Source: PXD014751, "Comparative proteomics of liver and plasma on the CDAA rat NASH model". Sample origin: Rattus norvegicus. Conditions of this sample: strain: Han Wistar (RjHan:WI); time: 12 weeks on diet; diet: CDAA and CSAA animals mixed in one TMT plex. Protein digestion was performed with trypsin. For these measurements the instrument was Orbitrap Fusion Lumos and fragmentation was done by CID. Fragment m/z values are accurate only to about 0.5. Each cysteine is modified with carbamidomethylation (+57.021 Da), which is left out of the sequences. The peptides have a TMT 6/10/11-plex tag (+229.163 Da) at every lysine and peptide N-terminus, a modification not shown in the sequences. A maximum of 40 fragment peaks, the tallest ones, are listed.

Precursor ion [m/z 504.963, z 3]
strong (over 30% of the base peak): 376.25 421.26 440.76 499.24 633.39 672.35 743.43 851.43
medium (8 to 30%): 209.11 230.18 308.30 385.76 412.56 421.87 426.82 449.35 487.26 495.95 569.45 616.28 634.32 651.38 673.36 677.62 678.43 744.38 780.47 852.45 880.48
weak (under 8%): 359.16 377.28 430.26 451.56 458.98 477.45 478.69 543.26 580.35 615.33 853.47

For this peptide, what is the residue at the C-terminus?
K, lysine.

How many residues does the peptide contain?
Length: 9 residues.

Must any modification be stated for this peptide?
Negative.

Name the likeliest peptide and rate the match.
- SLLEAHQEK - 99%

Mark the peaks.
[(359.16, "y1-NH3"), (376.25, "y1"), (377.28, "y1 M+1"), (385.76, "y4^2"), (421.26, "y5^2"), (430.26, "b2"), (440.76, "b6^2"), (487.26, "y2-H2O"), (495.95, "b7-H2O^2"), (499.24, "precursor-H2O^3"), (543.26, "b3"), (569.45, "b8^2"), (615.33, "y3-H2O"), (616.28, "y3-NH3"), (633.39, "y3"), (634.32, "y3 M+1"), (672.35, "b4"), (673.36, "b4 M+1"), (743.43, "b5"), (744.38, "b5 M+1"), (880.48, "b6")]

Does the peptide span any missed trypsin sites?
Zero missed sites.